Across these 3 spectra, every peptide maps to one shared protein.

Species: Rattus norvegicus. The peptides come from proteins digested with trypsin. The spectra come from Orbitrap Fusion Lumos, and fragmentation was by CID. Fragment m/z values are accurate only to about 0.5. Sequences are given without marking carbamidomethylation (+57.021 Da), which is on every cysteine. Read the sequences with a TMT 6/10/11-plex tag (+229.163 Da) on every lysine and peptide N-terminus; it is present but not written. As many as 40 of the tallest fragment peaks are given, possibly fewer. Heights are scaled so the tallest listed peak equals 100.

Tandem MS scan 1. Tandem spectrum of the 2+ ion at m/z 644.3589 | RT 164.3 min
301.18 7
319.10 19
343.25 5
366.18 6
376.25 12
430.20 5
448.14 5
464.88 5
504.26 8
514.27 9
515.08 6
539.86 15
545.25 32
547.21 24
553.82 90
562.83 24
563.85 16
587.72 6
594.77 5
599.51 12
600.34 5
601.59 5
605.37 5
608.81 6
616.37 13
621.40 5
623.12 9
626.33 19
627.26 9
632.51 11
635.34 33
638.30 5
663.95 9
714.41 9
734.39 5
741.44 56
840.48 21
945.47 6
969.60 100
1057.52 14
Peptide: IVALDVEHY
Estimated probability: 0.99
Fragment annotation: 319.10: y2, 448.14: y3, 547.21: y4, 945.47: y8, 343.25: b1, 626.33: b4, 741.44: b5, 840.48: b6, 969.60: b7, 553.82: b8 2+, 301.18: y2-H2O, 430.20: y3-H2O, 635.34: p-H2O 2+, 627.26: b4 13C

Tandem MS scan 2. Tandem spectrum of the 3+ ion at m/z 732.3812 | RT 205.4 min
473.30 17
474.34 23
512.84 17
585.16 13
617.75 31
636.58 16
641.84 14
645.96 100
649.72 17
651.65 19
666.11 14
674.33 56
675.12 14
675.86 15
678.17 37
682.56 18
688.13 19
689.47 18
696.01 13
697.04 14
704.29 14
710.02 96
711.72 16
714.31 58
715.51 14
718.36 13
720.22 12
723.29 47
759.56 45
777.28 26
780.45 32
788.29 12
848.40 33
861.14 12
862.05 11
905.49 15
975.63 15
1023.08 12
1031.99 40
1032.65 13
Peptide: HLDSDLNPLLAVGNCTLN
Estimated probability: 0.99
Fragment annotation: 678.17: y6, 777.28: y7, 848.40: y8, 512.84: b7 2+, 617.75: b9 2+, 674.33: b10 2+, 710.02: b11 2+, 759.56: b12 2+, 788.29: b13 2+, 975.63: b16 2+, 1031.99: b17 2+, 1023.08: b17-H2O 2+

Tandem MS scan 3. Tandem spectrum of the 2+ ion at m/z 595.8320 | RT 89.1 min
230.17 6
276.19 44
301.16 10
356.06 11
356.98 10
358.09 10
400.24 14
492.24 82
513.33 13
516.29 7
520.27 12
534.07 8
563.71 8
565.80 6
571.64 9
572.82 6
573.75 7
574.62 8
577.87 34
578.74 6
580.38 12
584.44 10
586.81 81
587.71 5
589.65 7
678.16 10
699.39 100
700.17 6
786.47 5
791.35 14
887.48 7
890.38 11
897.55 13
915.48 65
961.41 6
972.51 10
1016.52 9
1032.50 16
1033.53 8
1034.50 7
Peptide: AVIADSETR
Estimated probability: 0.99
Fragment annotation: 276.19: y2, 492.24: y4, 678.16: y6, 791.35: y7, 890.38: y8, 301.16: b1, 400.24: b2, 513.33: b3, 584.44: b4, 699.39: b5, 786.47: b6, 915.48: b7, 1016.52: b8, 897.55: b7-H2O, 887.48: a7, 586.81: p-H2O 2+

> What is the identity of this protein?
Aldehyde oxidase 1 (Aox1, Q9Z0U5).

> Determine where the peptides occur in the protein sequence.
HLDSDLNPLLAVGNCTLN (362-379), AVIADSETR (672-680), IVALDVEHY (860-868).

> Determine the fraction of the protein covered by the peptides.
Residue count: 36 covered of 1333 total (3%).